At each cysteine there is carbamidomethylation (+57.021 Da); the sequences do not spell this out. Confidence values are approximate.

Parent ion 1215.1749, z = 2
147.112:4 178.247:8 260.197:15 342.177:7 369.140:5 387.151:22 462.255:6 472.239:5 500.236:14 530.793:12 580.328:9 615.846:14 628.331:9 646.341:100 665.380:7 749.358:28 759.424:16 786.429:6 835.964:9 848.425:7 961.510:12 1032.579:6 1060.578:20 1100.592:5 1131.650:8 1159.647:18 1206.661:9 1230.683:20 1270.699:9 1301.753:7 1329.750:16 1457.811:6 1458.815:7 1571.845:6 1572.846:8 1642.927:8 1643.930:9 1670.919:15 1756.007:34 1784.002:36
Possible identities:
1. RYASVGDVIVVAVQNVIPSSDIK (very high)
Modified residues: none
Share of listed intensity explained: 95%
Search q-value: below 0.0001
Source protein: Large ribosomal subunit protein uL14 (rplN, A0A0H5B628)
Protein positions: 31-53
Species: Prevotella intermedia
Precursor neutral mass: 2428.335 Da
Residues the ladder does not order: R1-D7, P18-S19, S20-D21
Ion assignments:
ion	m/z
y1	147.11
y2	260.20
int. VQN	342.18
int. PSSD	387.15
y4	462.26
int. PSSDI	500.24
b11++	580.33
b12++	615.85
y6-H2O	628.33
y6	646.34
b13++	665.38
b7	749.36
y7	759.42
b15++	786.43
b16++	835.96
b8	848.43
b9	961.51
a10	1032.58
b10	1060.58
y10	1100.59
a11	1131.65
b11	1159.65
precursor-NH3++	1206.66
b12	1230.68
y12	1270.70
a13	1301.75
b13	1329.75
b14	1457.81
b14 13C	1458.82
b15	1571.85
b15 13C	1572.85
a16	1642.93
a16 13C	1643.93
b16	1670.92
a17	1756.01
b17	1784.00

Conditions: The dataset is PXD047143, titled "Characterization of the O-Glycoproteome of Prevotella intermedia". Sample from Prevotella intermedia ATCC 25611 = DSM 20706. Cells lysed and fractionated; SDS-PAGE into 12 gel segments, in-gel trypsin digestion; Dionex UHPLC with Orbitrap Fusion Lumos, FAIMS, HCD/CID/ETD/EThcD. Sample details: strain: ATCC 25611. Protein cleavage by trypsin. Instrument for these spectra: Orbitrap Fusion Lumos.